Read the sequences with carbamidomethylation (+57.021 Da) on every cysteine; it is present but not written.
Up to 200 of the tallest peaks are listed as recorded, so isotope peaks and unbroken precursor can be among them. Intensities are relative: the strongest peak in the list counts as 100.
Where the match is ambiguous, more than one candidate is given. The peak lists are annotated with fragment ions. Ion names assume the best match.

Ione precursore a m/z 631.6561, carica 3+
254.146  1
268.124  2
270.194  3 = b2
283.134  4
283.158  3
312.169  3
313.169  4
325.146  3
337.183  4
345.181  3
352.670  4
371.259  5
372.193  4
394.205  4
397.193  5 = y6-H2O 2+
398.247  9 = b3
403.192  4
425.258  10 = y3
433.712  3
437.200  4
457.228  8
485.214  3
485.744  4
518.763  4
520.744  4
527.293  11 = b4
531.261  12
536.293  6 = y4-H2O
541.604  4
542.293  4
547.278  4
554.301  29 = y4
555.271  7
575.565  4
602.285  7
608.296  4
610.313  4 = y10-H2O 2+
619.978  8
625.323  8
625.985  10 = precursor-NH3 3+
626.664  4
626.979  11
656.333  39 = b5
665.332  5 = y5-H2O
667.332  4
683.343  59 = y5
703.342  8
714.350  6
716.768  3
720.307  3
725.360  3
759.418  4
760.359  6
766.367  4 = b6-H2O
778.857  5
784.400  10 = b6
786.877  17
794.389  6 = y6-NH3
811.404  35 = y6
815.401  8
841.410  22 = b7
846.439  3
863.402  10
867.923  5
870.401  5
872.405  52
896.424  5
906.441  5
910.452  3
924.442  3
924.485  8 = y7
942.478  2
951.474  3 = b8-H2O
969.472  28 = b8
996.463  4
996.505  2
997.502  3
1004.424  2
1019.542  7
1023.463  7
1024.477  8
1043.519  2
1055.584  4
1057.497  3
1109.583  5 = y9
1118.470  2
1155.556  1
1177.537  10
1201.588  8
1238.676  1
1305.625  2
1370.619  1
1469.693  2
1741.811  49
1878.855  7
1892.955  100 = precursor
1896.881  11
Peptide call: RLQEEQGQLQEELHR (confidence 0.99)
Chemical formula: C78H129N27O28; Calculated mass: 1891.9500 Da; Mass error: -1.9 ppm; Bond coverage: 11 of 14; Protein: Coiled-coil domain-containing protein 136 (Ccdc136, Q3TVA9); Residues: 571-585; Observed mass: 1891.946 Da; Residues the ladder does not order: R1-L2, L13-R15

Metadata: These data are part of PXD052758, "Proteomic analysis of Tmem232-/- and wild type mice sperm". Source organism: Mus musculus. The sample: material: sperm from caudal epididymis; time: 8 weeks old; multiplexed genotypes: Tmem232 knockout and wild type. The peptides come from proteins digested with trypsin. Instrument used: timsTOF Pro. The software merged each recognised isotope cluster into one peak at charge 1.